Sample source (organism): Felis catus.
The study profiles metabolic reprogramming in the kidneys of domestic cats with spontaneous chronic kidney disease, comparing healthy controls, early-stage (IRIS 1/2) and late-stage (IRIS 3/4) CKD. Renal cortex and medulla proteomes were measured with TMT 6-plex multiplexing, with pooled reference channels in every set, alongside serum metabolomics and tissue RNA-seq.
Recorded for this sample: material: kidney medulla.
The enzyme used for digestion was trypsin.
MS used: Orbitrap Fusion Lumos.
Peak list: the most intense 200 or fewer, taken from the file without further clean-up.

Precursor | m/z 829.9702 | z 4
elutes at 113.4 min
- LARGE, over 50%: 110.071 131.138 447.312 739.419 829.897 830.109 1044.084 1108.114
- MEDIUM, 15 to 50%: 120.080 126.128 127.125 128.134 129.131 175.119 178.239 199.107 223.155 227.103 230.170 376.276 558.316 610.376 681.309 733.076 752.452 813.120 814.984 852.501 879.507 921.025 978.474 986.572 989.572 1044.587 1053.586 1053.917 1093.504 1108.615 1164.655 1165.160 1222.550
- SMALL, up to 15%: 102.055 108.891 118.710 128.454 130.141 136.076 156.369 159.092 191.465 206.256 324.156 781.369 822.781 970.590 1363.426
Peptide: EALEK[+229.1629]TEK[+229.1629]QLETIDQLHLEYAK[+229.1629]
Confidence: confident, 99%
Molecular formula: C140[13C]12H249N32[15N]3O46
Precursor mass error: -0.5 ppm
Backbone bonds with an ion: 11 of 21
Source protein: Actinin alpha 4 (ACTN4, A0ABI8AA22)
Location: 627-648
Observed mass: 3315.852 Da
Fragment ions: 1044.084 = b14++, 131.138 = reporter, 1108.114 = b15++, 110.071 = immonium H, 739.419 = y4, 447.312 = y2, 376.276 = y1, 1108.615 = b15++ isotope, 852.501 = y5, 230.170 = cleaved tag, 610.376 = y3, 1164.655 = b16++, 1044.587 = b14++ isotope, 126.128 = reporter, 986.572 = b13++, 1165.160 = b16++ isotope, 129.131 = reporter, 127.125 = reporter, 814.984 = b10++, 879.507 = b11++, 921.025 = b12-H2O++, 128.134 = reporter, 130.141 = reporter, 136.076 = immonium Y, 102.055 = a1